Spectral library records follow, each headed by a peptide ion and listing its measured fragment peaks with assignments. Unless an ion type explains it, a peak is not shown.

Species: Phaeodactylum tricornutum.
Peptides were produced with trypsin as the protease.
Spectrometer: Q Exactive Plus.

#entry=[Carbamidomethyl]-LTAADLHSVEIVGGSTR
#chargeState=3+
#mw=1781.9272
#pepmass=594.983
peak_mz	Abundance	assignment
143.08	4	internal-AA
143.12	100	a1
145.10	3	internal-TA-CO
158.09	3	y1-NH3
159.08	8	internal-AD-CO
171.11	4	b1
173.09	6	internal-TA
175.12	15	y1
185.16	4	internal-IV-CO
187.07	4	internal-AD
187.11	3	internal-SV
213.16	3	internal-IV
225.10	4	internal-HS
244.16	7	a2
251.15	6	internal-LH
254.15	7	b2-H2O
258.11	8	internal-AAD
272.16	5	b2
325.19	3	b3-H2O
359.15	4	internal-TAAD
420.22	4	y4
477.24	22	y5
562.30	6	y11-H2O++
571.30	10	y11++
576.31	15	y6
676.35	4	y13-H2O++
689.39	12	y7
756.39	6	y15++
806.91	5	y16++
818.43	16	y8
917.50	13	y9
1004.53	39	y10
1141.59	12	y11
Conf.: highly likely

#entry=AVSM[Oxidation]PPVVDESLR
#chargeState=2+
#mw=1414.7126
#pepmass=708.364
peak_mz	Abundance	assignment
102.05	6	imm(E)
143.12	31	a2
158.09	5	y1-NH3
169.13	6	internal-PV-CO
171.11	17	b2
173.13	4	internal-SL-CO
175.12	21	y1
183.11	4	internal-SL-H2O
197.13	7	internal-PV
201.12	4	internal-SL
217.06	10	internal-SM[Oxidation]-H2O
235.07	13	internal-SM[Oxidation]
240.13	22	b3-H2O
258.14	16	b3
294.18	5	internal-PPV
375.23	4	y3
387.17	11	b4-H2O
405.18	5	b4
457.75	12	y8++
504.28	15	y4
506.27	74	y9++
619.30	9	y5
676.36	20	parent-CH4SO++
718.37	11	y6
817.44	5	y7
914.49	32	y8
994.51	5	y9-NH3
1011.54	100	y9
1181.61	6	y11-CH4SO
Conf.: almost certain

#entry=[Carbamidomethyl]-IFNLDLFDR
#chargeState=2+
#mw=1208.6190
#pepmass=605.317
peak_mz	Abundance	assignment
86.10	22	imm(L/I)
112.09	1	imm(R-NH3)
120.08	12	imm(F)
143.12	100	a1
158.09	1	y1-NH3
175.12	21	y1
200.14	2	internal-NL-CO
228.13	2	internal-NL
262.12	2	internal-FN
273.12	2	y2-NH3
290.18	22	a2
318.18	4	b2
343.16	2	internal-NLD
420.18	2	y3-NH3
432.22	3	b3
437.21	3	y3
456.24	1	internal-NLDL
550.30	17	y4
665.32	9	y5
778.41	7	y6
875.42	5	y7-NH3
892.45	27	y7
1022.49	2	y8-NH3
1039.52	20	y8
Conf.: highly likely